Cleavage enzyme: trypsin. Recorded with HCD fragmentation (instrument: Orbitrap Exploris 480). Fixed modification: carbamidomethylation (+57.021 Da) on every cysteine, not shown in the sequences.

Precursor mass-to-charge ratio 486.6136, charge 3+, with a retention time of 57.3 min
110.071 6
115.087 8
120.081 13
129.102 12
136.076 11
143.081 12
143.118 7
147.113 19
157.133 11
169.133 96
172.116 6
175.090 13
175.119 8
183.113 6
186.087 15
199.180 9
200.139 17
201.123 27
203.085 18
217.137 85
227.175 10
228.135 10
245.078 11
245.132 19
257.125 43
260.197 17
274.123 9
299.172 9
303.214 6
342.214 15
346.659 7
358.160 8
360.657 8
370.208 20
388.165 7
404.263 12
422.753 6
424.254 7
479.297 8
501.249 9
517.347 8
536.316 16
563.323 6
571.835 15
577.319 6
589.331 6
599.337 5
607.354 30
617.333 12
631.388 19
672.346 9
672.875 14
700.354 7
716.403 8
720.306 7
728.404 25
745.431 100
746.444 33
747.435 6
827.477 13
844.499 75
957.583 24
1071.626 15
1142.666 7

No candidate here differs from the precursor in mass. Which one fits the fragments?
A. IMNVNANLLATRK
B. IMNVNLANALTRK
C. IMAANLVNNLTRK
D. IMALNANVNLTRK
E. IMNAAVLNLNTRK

C, which is IMAANLVNNLTRK.

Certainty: 0.99
Fragment ions: [(147.113, "y1"), (303.214, "y2"), (404.263, "y3"), (517.347, "y4"), (631.388, "y5"), (745.431, "y6"), (844.499, "y7"), (422.753, "y7²⁺"), (957.583, "y8"), (479.297, "y8²⁺"), (1071.626, "y9"), (536.316, "y9²⁺"), (1142.666, "y10"), (571.835, "y10²⁺"), (607.354, "y11²⁺"), (672.875, "y12²⁺"), (245.132, "b2"), (501.249, "b5"), (129.102, "y1-H2O"), (728.404, "y6-NH3"), (827.477, "y7-NH3"), (563.323, "y10-NH3²⁺"), (217.137, "a2"), (115.087, "int. AA-CO"), (143.081, "int. AA"), (175.090, "int. MA-CO"), (186.087, "int. AN"), (200.139, "int. NL-CO"), (203.085, "int. MA"), (228.135, "int. NL"), (257.125, "int. AAN"), (274.123, "int. MAA"), (299.172, "int. ANL"), (370.208, "int. AANL"), (388.165, "int. MAAN")]